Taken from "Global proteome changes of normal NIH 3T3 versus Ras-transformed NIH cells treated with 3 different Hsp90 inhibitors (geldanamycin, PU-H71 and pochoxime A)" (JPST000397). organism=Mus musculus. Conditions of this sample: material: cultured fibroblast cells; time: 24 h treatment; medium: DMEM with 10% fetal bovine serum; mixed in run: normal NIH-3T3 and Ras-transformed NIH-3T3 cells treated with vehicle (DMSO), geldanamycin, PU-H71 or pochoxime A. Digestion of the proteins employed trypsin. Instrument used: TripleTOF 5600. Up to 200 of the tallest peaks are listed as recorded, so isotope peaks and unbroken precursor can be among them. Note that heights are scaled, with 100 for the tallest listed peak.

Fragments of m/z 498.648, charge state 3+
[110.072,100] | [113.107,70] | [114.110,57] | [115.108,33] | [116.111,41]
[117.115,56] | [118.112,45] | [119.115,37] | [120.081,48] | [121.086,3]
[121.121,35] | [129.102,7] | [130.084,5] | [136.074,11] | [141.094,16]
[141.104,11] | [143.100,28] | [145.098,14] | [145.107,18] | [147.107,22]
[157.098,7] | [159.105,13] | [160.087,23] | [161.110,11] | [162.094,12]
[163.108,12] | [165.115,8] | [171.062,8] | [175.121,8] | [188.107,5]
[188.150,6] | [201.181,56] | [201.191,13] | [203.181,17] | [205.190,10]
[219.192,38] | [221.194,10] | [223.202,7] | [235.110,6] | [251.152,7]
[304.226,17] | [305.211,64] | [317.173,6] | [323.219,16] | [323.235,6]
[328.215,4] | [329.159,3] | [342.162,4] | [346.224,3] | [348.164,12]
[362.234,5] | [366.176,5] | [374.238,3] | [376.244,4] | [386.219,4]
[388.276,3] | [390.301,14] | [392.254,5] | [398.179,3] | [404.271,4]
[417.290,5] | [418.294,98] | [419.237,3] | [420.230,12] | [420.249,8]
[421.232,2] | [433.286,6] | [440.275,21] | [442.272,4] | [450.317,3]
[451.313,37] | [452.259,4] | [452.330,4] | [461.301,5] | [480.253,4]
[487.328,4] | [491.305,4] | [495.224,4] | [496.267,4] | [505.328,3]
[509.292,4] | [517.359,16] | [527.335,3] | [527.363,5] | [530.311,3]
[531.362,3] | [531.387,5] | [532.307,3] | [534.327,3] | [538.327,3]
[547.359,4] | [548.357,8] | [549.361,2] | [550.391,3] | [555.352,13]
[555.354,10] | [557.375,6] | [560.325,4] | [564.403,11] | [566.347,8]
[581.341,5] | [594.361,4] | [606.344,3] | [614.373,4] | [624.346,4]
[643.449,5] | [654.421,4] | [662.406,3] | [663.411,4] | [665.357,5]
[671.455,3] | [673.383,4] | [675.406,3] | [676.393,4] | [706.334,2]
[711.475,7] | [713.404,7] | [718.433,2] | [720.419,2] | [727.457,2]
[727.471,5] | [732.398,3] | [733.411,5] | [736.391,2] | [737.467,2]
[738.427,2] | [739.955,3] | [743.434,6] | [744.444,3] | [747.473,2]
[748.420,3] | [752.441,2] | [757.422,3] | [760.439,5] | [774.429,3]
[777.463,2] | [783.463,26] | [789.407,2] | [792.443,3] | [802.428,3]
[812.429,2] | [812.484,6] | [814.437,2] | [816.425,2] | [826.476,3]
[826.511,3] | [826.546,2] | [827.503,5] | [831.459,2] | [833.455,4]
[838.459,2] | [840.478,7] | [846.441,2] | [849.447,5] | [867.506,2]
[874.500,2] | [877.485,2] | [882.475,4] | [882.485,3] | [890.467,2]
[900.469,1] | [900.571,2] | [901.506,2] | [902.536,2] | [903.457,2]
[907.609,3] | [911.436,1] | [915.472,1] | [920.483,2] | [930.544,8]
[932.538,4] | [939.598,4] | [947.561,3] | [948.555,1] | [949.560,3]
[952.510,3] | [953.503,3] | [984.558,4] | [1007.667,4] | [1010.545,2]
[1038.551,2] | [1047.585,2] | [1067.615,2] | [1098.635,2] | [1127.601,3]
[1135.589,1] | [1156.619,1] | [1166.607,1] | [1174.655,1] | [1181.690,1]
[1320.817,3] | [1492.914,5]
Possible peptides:
1) (+304.21)-IHLDFLK(+304.21), fairly confident, 95%
Modifications: an iTRAQ 8-plex tag on the N-terminus and an iTRAQ 8-plex tag on K7 | Chemical formula: C57[13C]14H116N16[15N]2O16 | Bond coverage: 6 of 6 | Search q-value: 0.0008 | Protein's organism: Mus musculus | Measured neutral mass: 1492.922 Da | Residues the ladder does not order: none
Assignments: imm. H = 110.072, b1 = 418.294, reporter ion = 113.107, cleaved tag = 305.211, reporter ion = 114.110, reporter ion = 117.115, reporter ion = 118.112, reporter ion = 116.111, y1 = 451.313, reporter ion = 119.115, reporter ion = 121.121, reporter ion = 115.108, b4 = 783.463, a1 = 390.301, y2 = 564.403, b2 = 555.354, b5 = 930.544, y3 = 711.475, a2 = 527.363, int(HLD) = 366.176, y5 = 939.598, y4 = 826.511, y6-NH3++ = 530.311, precursor++ = 747.473, a5 = 902.536